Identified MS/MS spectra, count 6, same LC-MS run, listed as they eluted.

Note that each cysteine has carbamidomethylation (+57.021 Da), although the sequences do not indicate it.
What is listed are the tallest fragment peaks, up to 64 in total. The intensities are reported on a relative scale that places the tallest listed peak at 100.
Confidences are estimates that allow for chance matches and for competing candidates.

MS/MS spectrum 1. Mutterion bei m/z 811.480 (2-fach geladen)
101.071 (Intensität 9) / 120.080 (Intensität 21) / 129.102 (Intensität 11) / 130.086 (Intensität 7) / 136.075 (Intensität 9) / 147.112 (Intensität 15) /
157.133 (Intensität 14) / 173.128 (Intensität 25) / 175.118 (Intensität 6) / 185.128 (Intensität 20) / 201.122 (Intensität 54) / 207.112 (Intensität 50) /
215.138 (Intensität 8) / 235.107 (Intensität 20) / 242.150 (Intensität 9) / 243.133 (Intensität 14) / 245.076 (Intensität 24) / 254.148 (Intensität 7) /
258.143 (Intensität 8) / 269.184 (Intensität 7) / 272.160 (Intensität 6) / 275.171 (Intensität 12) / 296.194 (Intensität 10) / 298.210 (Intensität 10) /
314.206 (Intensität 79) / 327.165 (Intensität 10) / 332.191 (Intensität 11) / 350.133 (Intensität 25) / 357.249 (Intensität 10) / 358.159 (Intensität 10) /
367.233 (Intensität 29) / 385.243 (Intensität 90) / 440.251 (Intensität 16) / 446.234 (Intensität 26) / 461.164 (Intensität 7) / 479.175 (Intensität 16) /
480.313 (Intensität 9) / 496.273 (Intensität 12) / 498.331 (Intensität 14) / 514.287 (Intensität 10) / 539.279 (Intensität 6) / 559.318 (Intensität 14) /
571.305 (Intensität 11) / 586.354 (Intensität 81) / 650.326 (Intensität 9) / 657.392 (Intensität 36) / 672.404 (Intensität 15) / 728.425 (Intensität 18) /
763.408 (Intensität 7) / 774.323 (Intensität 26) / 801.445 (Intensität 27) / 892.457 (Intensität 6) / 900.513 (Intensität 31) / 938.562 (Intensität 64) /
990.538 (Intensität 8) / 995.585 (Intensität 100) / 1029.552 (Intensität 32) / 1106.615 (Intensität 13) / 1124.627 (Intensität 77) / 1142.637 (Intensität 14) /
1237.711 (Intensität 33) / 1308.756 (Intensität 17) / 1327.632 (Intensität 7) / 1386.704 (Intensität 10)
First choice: SLLAIQ[+0.9840]GPLAAPTLQK
Est. probability: 0.99
Fragment assignments:
101.071 (Intensität 9) <immonium Q> / 120.080 (Intensität 21) <none> / 129.102 (Intensität 11) <y1-H2O> / 130.086 (Intensität 7) <y1-NH3> / 136.075 (Intensität 9) <none> / 147.112 (Intensität 15) <y1> /
157.133 (Intensität 14) <int LA-CO> / 173.128 (Intensität 25) <a2> / 175.118 (Intensität 6) <none> / 185.128 (Intensität 20) <int LA> / 201.122 (Intensität 54) <b2> / 207.112 (Intensität 50) <none> /
215.138 (Intensität 8) <int TL> / 235.107 (Intensität 20) <none> / 242.150 (Intensität 9) <int LQ> / 243.133 (Intensität 14) <int IQ[+0.9840]> / 245.076 (Intensität 24) <none> / 254.148 (Intensität 7) <none> /
258.143 (Intensität 8) <y2-NH3> / 269.184 (Intensität 7) <none> / 272.160 (Intensität 6) <none> / 275.171 (Intensität 12) <y2> / 296.194 (Intensität 10) <b3-H2O> / 298.210 (Intensität 10) <int LLA> /
314.206 (Intensität 79) <b3> / 327.165 (Intensität 10) <none> / 332.191 (Intensität 11) <none> / 350.133 (Intensität 25) <none> / 357.249 (Intensität 10) <a4> / 358.159 (Intensität 10) <none> /
367.233 (Intensität 29) <b4-H2O> / 385.243 (Intensität 90) <b4> / 440.251 (Intensität 16) <int PTLQ> / 446.234 (Intensität 26) <none> / 461.164 (Intensität 7) <none> / 479.175 (Intensität 16) <none> /
480.313 (Intensität 9) <b5-H2O> / 496.273 (Intensität 12) <none> / 498.331 (Intensität 14) <b5> / 514.287 (Intensität 10) <none> / 539.279 (Intensität 6) <none> / 559.318 (Intensität 14) <none> /
571.305 (Intensität 11) <none> / 586.354 (Intensität 81) <y5> / 650.326 (Intensität 9) <none> / 657.392 (Intensität 36) <y6> / 672.404 (Intensität 15) <none> / 728.425 (Intensität 18) <y7> /
763.408 (Intensität 7) <none> / 774.323 (Intensität 26) <none> / 801.445 (Intensität 27) <none> / 892.457 (Intensität 6) <none> / 900.513 (Intensität 31) <none> / 938.562 (Intensität 64) <y9> /
990.538 (Intensität 8) <none> / 995.585 (Intensität 100) <y10> / 1029.552 (Intensität 32) <none> / 1106.615 (Intensität 13) <y11-H2O> / 1124.627 (Intensität 77) <y11> / 1142.637 (Intensität 14) <none> /
1237.711 (Intensität 33) <y12> / 1308.756 (Intensität 17) <y13> / 1327.632 (Intensität 7) <none> / 1386.704 (Intensität 10) <none>

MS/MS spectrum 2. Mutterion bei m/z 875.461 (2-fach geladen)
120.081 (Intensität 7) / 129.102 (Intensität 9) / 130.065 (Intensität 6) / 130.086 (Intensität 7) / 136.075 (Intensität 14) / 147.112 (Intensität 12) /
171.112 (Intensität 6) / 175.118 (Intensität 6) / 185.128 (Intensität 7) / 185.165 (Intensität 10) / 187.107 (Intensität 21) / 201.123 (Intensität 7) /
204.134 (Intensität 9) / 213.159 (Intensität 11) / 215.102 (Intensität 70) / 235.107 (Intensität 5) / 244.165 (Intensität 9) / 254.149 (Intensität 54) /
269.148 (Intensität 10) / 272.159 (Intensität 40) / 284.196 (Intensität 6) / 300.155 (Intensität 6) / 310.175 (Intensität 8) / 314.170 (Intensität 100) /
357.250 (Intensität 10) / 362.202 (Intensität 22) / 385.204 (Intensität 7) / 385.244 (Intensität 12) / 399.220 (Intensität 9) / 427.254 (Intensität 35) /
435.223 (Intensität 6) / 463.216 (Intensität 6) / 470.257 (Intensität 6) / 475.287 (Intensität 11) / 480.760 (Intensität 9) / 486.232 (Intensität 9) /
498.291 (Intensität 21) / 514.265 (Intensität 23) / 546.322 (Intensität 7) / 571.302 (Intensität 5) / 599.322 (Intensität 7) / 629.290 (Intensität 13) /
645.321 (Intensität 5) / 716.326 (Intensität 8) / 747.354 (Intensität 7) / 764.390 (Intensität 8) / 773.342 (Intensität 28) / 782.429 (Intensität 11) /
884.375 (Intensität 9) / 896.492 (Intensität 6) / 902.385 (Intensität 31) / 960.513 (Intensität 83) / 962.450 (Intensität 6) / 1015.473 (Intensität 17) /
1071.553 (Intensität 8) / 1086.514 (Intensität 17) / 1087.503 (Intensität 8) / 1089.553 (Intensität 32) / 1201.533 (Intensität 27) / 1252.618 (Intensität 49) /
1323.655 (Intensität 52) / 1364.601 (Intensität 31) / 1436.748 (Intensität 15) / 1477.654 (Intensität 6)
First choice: DVVIAYEPVW[+31.9898]AIGTGK
Est. probability: 0.90
Fragment assignments:
120.081 (Intensität 7) <none> / 129.102 (Intensität 9) <y1-H2O> / 130.065 (Intensität 6) <none> / 130.086 (Intensität 7) <y1-NH3> / 136.075 (Intensität 14) <immonium Y> / 147.112 (Intensität 12) <y1> /
171.112 (Intensität 6) <int IG> / 175.118 (Intensität 6) <none> / 185.128 (Intensität 7) <int IA> / 185.165 (Intensität 10) <int VI-CO> / 187.107 (Intensität 21) <a2> / 201.123 (Intensität 7) <none> /
204.134 (Intensität 9) <y2> / 213.159 (Intensität 11) <int VI> / 215.102 (Intensität 70) <b2> / 235.107 (Intensität 5) <int AY> / 244.165 (Intensität 9) <none> / 254.149 (Intensität 54) <int IGT-H2O> /
269.148 (Intensität 10) <none> / 272.159 (Intensität 40) <int IGT> / 284.196 (Intensität 6) <int VIA> / 300.155 (Intensität 6) <none> / 310.175 (Intensität 8) <none> / 314.170 (Intensität 100) <b3> /
357.250 (Intensität 10) <none> / 362.202 (Intensität 22) <y4> / 385.204 (Intensität 7) <none> / 385.244 (Intensität 12) <none> / 399.220 (Intensität 9) <none> / 427.254 (Intensität 35) <b4> /
435.223 (Intensität 6) <none> / 463.216 (Intensität 6) <none> / 470.257 (Intensität 6) <none> / 475.287 (Intensität 11) <y5> / 480.760 (Intensität 9) <y9++> / 486.232 (Intensität 9) <int PVW[+31.9898]A> /
498.291 (Intensität 21) <b5> / 514.265 (Intensität 23) <none> / 546.322 (Intensität 7) <y6> / 571.302 (Intensität 5) <none> / 599.322 (Intensität 7) <none> / 629.290 (Intensität 13) <none> /
645.321 (Intensität 5) <none> / 716.326 (Intensität 8) <none> / 747.354 (Intensität 7) <none> / 764.390 (Intensität 8) <y7> / 773.342 (Intensität 28) <none> / 782.429 (Intensität 11) <none> /
884.375 (Intensität 9) <none> / 896.492 (Intensität 6) <none> / 902.385 (Intensität 31) <none> / 960.513 (Intensität 83) <y9> / 962.450 (Intensität 6) <none> / 1015.473 (Intensität 17) <none> /
1071.553 (Intensität 8) <y10-H2O> / 1086.514 (Intensität 17) <none> / 1087.503 (Intensität 8) <none> / 1089.553 (Intensität 32) <y10> / 1201.533 (Intensität 27) <none> / 1252.618 (Intensität 49) <y11> /
1323.655 (Intensität 52) <y12> / 1364.601 (Intensität 31) <none> / 1436.748 (Intensität 15) <y13> / 1477.654 (Intensität 6) <none>

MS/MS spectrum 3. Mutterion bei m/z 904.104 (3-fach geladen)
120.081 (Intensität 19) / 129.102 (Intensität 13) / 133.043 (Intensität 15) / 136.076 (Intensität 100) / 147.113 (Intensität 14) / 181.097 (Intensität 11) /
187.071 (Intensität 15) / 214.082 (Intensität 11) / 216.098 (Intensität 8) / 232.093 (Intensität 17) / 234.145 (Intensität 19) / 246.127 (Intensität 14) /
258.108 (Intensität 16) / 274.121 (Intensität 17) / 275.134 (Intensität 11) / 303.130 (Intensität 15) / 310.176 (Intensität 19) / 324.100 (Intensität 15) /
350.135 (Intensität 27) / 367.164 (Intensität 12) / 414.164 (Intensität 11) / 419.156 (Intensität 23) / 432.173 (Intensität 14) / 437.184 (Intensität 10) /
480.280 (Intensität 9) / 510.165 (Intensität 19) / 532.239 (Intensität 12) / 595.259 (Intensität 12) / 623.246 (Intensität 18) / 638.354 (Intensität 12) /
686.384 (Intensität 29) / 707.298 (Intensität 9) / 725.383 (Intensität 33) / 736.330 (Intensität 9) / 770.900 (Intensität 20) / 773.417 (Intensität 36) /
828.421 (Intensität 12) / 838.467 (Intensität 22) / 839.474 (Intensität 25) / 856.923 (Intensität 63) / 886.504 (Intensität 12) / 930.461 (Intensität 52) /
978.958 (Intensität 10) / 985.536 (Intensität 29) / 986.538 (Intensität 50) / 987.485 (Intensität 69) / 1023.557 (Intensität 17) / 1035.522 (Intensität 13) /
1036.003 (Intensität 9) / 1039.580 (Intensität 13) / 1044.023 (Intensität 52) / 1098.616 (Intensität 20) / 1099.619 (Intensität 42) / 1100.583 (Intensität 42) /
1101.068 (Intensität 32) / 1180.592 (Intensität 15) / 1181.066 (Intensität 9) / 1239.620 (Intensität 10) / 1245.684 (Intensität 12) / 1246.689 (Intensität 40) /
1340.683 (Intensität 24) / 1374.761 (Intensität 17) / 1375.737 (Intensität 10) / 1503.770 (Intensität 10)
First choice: DAYCLLNFGDSITTDHISPAGNISK picked at isotope +1
Est. probability: 0.99
Fragment assignments:
120.081 (Intensität 19) <immonium F> / 129.102 (Intensität 13) <y1-H2O> / 133.043 (Intensität 15) <immonium C(cam)> / 136.076 (Intensität 100) <immonium Y> / 147.113 (Intensität 14) <y1> / 181.097 (Intensität 11) <none> /
187.071 (Intensität 15) <b2> / 214.082 (Intensität 11) <none> / 216.098 (Intensität 8) <none> / 232.093 (Intensität 17) <none> / 234.145 (Intensität 19) <y2> / 246.127 (Intensität 14) <int CL-CO> /
258.108 (Intensität 16) <none> / 274.121 (Intensität 17) <int CL> / 275.134 (Intensität 11) <none> / 303.130 (Intensität 15) <none> / 310.176 (Intensität 19) <none> / 324.100 (Intensität 15) <int YC> /
350.135 (Intensität 27) <b3> / 367.164 (Intensität 12) <none> / 414.164 (Intensität 11) <none> / 419.156 (Intensität 23) <none> / 432.173 (Intensität 14) <none> / 437.184 (Intensität 10) <int YCL> /
480.280 (Intensität 9) <none> / 510.165 (Intensität 19) <b4> / 532.239 (Intensität 12) <none> / 595.259 (Intensität 12) <a5> / 623.246 (Intensität 18) <b5> / 638.354 (Intensität 12) <none> /
686.384 (Intensität 29) <y7> / 707.298 (Intensität 9) <none> / 725.383 (Intensität 33) <none> / 736.330 (Intensität 9) <b6> / 770.900 (Intensität 20) <y15++> / 773.417 (Intensität 36) <y8> /
828.421 (Intensität 12) <y16++> / 838.467 (Intensität 22) <none> / 839.474 (Intensität 25) <none> / 856.923 (Intensität 63) <y17++> / 886.504 (Intensität 12) <y9> / 930.461 (Intensität 52) <y18++> /
978.958 (Intensität 10) <y19-NH3++> / 985.536 (Intensität 29) <none> / 986.538 (Intensität 50) <none> / 987.485 (Intensität 69) <y19++> / 1023.557 (Intensität 17) <y10> / 1035.522 (Intensität 13) <y20-NH3++> /
1036.003 (Intensität 9) <none> / 1039.580 (Intensität 13) <none> / 1044.023 (Intensität 52) <y20++> / 1098.616 (Intensität 20) <none> / 1099.619 (Intensität 42) <none> / 1100.583 (Intensität 42) <none> /
1101.068 (Intensität 32) <none> / 1180.592 (Intensität 15) <y22++> / 1181.066 (Intensität 9) <none> / 1239.620 (Intensität 10) <y12> / 1245.684 (Intensität 12) <none> / 1246.689 (Intensität 40) <none> /
1340.683 (Intensität 24) <y13> / 1374.761 (Intensität 17) <none> / 1375.737 (Intensität 10) <none> / 1503.770 (Intensität 10) <none>

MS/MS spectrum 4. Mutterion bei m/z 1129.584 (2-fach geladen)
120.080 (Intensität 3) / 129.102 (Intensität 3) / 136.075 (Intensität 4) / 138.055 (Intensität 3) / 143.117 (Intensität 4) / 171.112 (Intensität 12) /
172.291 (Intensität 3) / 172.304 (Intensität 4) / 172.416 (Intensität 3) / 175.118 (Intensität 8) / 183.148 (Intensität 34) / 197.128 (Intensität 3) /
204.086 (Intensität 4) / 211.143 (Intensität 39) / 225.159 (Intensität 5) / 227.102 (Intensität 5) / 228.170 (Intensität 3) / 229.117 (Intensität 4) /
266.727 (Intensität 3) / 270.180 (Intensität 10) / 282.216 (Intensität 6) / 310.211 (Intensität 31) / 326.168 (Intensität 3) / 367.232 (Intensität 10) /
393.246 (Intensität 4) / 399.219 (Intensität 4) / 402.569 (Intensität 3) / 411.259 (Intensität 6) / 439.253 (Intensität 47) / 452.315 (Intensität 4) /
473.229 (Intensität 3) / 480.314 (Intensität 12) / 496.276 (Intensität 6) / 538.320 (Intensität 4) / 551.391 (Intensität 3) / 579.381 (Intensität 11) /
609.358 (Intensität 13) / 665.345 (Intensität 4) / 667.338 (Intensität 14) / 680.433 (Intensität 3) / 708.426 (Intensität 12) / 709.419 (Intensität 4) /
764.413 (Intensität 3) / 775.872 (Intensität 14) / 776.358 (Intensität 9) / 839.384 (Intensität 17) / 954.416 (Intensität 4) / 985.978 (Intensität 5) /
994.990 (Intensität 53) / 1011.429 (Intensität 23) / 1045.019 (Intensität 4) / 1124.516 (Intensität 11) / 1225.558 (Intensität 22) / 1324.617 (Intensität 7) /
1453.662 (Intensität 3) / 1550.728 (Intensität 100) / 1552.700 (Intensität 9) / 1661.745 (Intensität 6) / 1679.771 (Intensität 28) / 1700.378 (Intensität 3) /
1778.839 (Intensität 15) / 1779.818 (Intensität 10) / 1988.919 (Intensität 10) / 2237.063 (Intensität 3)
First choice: GLVPIVEPEVTLGDGDYSIER
Est. probability: 0.99
Fragment assignments:
120.080 (Intensität 3) <none> / 129.102 (Intensität 3) <none> / 136.075 (Intensität 4) <immonium Y> / 138.055 (Intensität 3) <none> / 143.117 (Intensität 4) <a2> / 171.112 (Intensität 12) <b2> /
172.291 (Intensität 3) <none> / 172.304 (Intensität 4) <none> / 172.416 (Intensität 3) <none> / 175.118 (Intensität 8) <y1> / 183.148 (Intensität 34) <int PI-CO> / 197.128 (Intensität 3) <int VP> /
204.086 (Intensität 4) <none> / 211.143 (Intensität 39) <int PI> / 225.159 (Intensität 5) <none> / 227.102 (Intensität 5) <int EP> / 228.170 (Intensität 3) <none> / 229.117 (Intensität 4) <int VE> /
266.727 (Intensität 3) <none> / 270.180 (Intensität 10) <b3> / 282.216 (Intensität 6) <none> / 310.211 (Intensität 31) <int LVP> / 326.168 (Intensität 3) <int VEP> / 367.232 (Intensität 10) <b4> /
393.246 (Intensität 4) <none> / 399.219 (Intensität 4) <none> / 402.569 (Intensität 3) <none> / 411.259 (Intensität 6) <none> / 439.253 (Intensität 47) <int PIVE> / 452.315 (Intensität 4) <none> /
473.229 (Intensität 3) <none> / 480.314 (Intensität 12) <b5> / 496.276 (Intensität 6) <none> / 538.320 (Intensität 4) <none> / 551.391 (Intensität 3) <a6> / 579.381 (Intensität 11) <b6> /
609.358 (Intensität 13) <none> / 665.345 (Intensität 4) <int PIVEPE> / 667.338 (Intensität 14) <y5> / 680.433 (Intensität 3) <a7> / 708.426 (Intensität 12) <b7> / 709.419 (Intensität 4) <none> /
764.413 (Intensität 3) <none> / 775.872 (Intensität 14) <y14++> / 776.358 (Intensität 9) <none> / 839.384 (Intensität 17) <y7> / 954.416 (Intensität 4) <y8> / 985.978 (Intensität 5) <y18-H2O++> /
994.990 (Intensität 53) <y18++> / 1011.429 (Intensität 23) <y9> / 1045.019 (Intensität 4) <none> / 1124.516 (Intensität 11) <y10> / 1225.558 (Intensität 22) <y11> / 1324.617 (Intensität 7) <y12> /
1453.662 (Intensität 3) <y13> / 1550.728 (Intensität 100) <y14> / 1552.700 (Intensität 9) <none> / 1661.745 (Intensität 6) <y15-H2O> / 1679.771 (Intensität 28) <y15> / 1700.378 (Intensität 3) <none> /
1778.839 (Intensität 15) <y16> / 1779.818 (Intensität 10) <none> / 1988.919 (Intensität 10) <none> / 2237.063 (Intensität 3) <none>

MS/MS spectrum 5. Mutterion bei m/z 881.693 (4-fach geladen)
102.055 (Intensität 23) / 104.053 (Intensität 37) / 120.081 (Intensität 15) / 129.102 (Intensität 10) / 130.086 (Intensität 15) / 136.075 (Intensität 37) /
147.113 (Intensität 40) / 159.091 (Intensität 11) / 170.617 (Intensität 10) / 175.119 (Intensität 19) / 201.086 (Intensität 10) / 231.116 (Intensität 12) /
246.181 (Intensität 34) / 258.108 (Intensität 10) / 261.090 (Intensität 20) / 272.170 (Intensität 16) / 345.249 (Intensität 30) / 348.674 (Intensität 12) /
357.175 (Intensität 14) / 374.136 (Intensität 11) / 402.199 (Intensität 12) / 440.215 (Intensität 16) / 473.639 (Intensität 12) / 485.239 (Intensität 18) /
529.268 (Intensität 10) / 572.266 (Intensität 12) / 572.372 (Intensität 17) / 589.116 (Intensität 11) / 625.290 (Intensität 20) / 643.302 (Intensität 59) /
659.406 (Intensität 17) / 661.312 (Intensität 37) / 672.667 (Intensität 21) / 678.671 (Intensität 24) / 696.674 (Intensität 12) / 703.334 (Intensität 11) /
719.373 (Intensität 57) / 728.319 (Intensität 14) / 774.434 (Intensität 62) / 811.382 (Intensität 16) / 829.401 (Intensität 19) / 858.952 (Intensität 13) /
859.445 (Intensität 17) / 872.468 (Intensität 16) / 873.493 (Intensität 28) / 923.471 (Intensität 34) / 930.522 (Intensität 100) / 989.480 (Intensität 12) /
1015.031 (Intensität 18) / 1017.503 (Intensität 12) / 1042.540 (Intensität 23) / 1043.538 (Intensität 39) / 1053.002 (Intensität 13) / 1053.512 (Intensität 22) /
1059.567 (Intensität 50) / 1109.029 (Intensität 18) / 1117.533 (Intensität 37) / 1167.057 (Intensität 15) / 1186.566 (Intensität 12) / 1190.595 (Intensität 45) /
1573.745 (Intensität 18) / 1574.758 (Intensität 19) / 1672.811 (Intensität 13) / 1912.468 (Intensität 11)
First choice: TGTAATSAPAPPREPTPLEMGAEVMEGVDSGAVVVK picked at isotope +1
Est. probability: 0.99
Fragment assignments:
102.055 (Intensität 23) <immonium E> / 104.053 (Intensität 37) <immonium M> / 120.081 (Intensität 15) <none> / 129.102 (Intensität 10) <y1-H2O> / 130.086 (Intensität 15) <y1-NH3> / 136.075 (Intensität 37) <none> /
147.113 (Intensität 40) <y1> / 159.091 (Intensität 11) <none> / 170.617 (Intensität 10) <none> / 175.119 (Intensität 19) <none> / 201.086 (Intensität 10) <int AE> / 231.116 (Intensität 12) <int VM> /
246.181 (Intensität 34) <y2> / 258.108 (Intensität 10) <int GAE> / 261.090 (Intensität 20) <int EM> / 272.170 (Intensität 16) <none> / 345.249 (Intensität 30) <y3> / 348.674 (Intensität 12) <none> /
357.175 (Intensität 14) <int TSAP> / 374.136 (Intensität 11) <none> / 402.199 (Intensität 12) <b5> / 440.215 (Intensität 16) <none> / 473.639 (Intensität 12) <none> / 485.239 (Intensität 18) <b6-H2O> /
529.268 (Intensität 10) <none> / 572.266 (Intensität 12) <b7-H2O> / 572.372 (Intensität 17) <y6> / 589.116 (Intensität 11) <none> / 625.290 (Intensität 20) <none> / 643.302 (Intensität 59) <b8-H2O> /
659.406 (Intensität 17) <y7> / 661.312 (Intensität 37) <b8> / 672.667 (Intensität 21) <none> / 678.671 (Intensität 24) <none> / 696.674 (Intensität 12) <none> / 703.334 (Intensität 11) <none> /
719.373 (Intensität 57) <none> / 728.319 (Intensität 14) <none> / 774.434 (Intensität 62) <y8> / 811.382 (Intensität 16) <b10-H2O> / 829.401 (Intensität 19) <b10> / 858.952 (Intensität 13) <b18++> /
859.445 (Intensität 17) <none> / 872.468 (Intensität 16) <none> / 873.493 (Intensität 28) <y9> / 923.471 (Intensität 34) <b19++> / 930.522 (Intensität 100) <y10> / 989.480 (Intensität 12) <none> /
1015.031 (Intensität 18) <none> / 1017.503 (Intensität 12) <b21++> / 1042.540 (Intensität 23) <y11-NH3> / 1043.538 (Intensität 39) <y11-NH3 iso1> / 1053.002 (Intensität 13) <b22++> / 1053.512 (Intensität 22) <b22++ iso1> /
1059.567 (Intensität 50) <y11> / 1109.029 (Intensität 18) <b23-NH3++> / 1117.533 (Intensität 37) <b23++> / 1167.057 (Intensität 15) <b24++> / 1186.566 (Intensität 12) <none> / 1190.595 (Intensität 45) <y12> /
1573.745 (Intensität 18) <none> / 1574.758 (Intensität 19) <none> / 1672.811 (Intensität 13) <none> / 1912.468 (Intensität 11) <none>

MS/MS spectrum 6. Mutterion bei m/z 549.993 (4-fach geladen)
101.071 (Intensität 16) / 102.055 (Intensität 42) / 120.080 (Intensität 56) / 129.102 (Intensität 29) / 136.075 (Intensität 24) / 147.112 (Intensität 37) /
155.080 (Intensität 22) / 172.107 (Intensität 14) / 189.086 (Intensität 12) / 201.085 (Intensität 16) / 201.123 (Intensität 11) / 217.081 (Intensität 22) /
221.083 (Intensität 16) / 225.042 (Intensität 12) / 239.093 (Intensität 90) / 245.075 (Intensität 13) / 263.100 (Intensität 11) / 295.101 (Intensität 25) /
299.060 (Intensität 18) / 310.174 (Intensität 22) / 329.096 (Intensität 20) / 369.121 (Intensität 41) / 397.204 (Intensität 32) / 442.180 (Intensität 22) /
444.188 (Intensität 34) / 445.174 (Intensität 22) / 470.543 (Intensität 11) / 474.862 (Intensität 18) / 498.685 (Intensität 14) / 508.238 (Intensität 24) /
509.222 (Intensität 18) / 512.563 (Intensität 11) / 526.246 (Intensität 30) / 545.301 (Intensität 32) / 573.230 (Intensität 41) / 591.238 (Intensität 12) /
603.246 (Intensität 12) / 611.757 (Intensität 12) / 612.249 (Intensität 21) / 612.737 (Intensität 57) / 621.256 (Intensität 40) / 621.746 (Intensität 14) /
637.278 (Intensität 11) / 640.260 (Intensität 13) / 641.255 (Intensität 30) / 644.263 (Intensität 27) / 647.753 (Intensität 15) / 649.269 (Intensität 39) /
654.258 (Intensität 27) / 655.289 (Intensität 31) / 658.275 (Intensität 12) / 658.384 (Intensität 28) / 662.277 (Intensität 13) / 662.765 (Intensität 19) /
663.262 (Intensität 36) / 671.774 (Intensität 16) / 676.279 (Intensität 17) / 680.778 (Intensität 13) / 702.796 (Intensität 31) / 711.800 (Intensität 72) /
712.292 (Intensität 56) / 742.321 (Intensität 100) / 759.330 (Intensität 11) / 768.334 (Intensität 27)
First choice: QAFDEAIAELDTLSEESYK with a calcium ion in place of two protons (+37.947 Da) (unlocalised)
Est. probability: 0.90
Fragment assignments:
101.071 (Intensität 16) <a1> / 102.055 (Intensität 42) <immonium E> / 120.080 (Intensität 56) <immonium F> / 129.102 (Intensität 29) <y1-H2O> / 136.075 (Intensität 24) <immonium Y> / 147.112 (Intensität 37) <y1> /
155.080 (Intensität 22) <none> / 172.107 (Intensität 14) <a2> / 189.086 (Intensität 12) <int SE-CO> / 201.085 (Intensität 16) <int EA> / 201.123 (Intensität 11) <int LS> / 217.081 (Intensität 22) <int SE> /
221.083 (Intensität 16) <none> / 225.042 (Intensität 12) <none> / 239.093 (Intensität 90) <none> / 245.075 (Intensität 13) <int DE> / 263.100 (Intensität 11) <int FD> / 295.101 (Intensität 25) <none> /
299.060 (Intensität 18) <none> / 310.174 (Intensität 22) <y2> / 329.096 (Intensität 20) <none> / 369.121 (Intensität 41) <none> / 397.204 (Intensität 32) <y3> / 442.180 (Intensität 22) <none> /
444.188 (Intensität 34) <b4-H2O> / 445.174 (Intensität 22) <b4-NH3> / 470.543 (Intensität 11) <none> / 474.862 (Intensität 18) <none> / 498.685 (Intensität 14) <none> / 508.238 (Intensität 24) <y4-H2O> /
509.222 (Intensität 18) <y4-NH3> / 512.563 (Intensität 11) <none> / 526.246 (Intensität 30) <y4> / 545.301 (Intensität 32) <none> / 573.230 (Intensität 41) <b5-H2O> / 591.238 (Intensität 12) <b5> /
603.246 (Intensität 12) <y10-NH3++> / 611.757 (Intensität 12) <y10++> / 612.249 (Intensität 21) <none> / 612.737 (Intensität 57) <none> / 621.256 (Intensität 40) <none> / 621.746 (Intensität 14) <none> /
637.278 (Intensität 11) <y5-H2O> / 640.260 (Intensität 13) <none> / 641.255 (Intensität 30) <none> / 644.263 (Intensität 27) <b6-H2O> / 647.753 (Intensität 15) <none> / 649.269 (Intensität 39) <none> /
654.258 (Intensität 27) <none> / 655.289 (Intensität 31) <y5> / 658.275 (Intensität 12) <none> / 658.384 (Intensität 28) <none> / 662.277 (Intensität 13) <b6> / 662.765 (Intensität 19) <none> /
663.262 (Intensität 36) <none> / 671.774 (Intensität 16) <none> / 676.279 (Intensität 17) <y11++> / 680.778 (Intensität 13) <none> / 702.796 (Intensität 31) <y12-H2O++> / 711.800 (Intensität 72) <y12++> /
712.292 (Intensität 56) <none> / 742.321 (Intensität 100) <y6> / 759.330 (Intensität 11) <y13-H2O++> / 768.334 (Intensität 27) <y13++>

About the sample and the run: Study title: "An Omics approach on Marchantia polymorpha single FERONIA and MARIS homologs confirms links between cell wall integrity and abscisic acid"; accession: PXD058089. This one is from Marchantia polymorpha. Sample conditions: run type: fraction series; material: thallus with rhizoids; pooled conditions: Tak-1, Tak-2, Mpfer-1, Mpmri-1; extract: strong cation exchange fractionation; fraction: SCX fraction 6. The digestion used trypsin. Which instrument and fragmentation? Q Exactive Plus and HCD.